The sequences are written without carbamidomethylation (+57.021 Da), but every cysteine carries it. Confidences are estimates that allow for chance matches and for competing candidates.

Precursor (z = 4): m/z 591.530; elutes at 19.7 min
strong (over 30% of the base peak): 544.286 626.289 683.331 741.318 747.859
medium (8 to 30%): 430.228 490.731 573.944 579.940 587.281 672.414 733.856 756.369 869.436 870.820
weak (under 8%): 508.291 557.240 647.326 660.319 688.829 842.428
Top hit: GGRRIGFDLDYDEKDSSYNR
Certainty: 0.90
PTMs: none | Explained intensity: 81% | Bonds covered: 7 of 19 | Precursor neutral mass: 2362.091 Da | Order not fixed by the main ion series: G1-D8, L9-D10, S16-R20
Interpreted peaks: y5 = 626.289, y6 = 741.318, y9++ = 557.240, b8++ = 430.228, b10++ = 544.286, b12++ = 683.331, b13++ = 747.859, b15+++ = 579.940, y8-H2O++ = 490.731, b8-NH3 = 842.428, precursor-NH3++++ = 587.281

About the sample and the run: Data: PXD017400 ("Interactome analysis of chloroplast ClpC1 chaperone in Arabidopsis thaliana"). This one is from Arabidopsis thaliana. Conditions of this sample: material: rosette leaf, StrepTactin affinity eluate. Digestion protease: trypsin. Analysis was carried out on Q Exactive.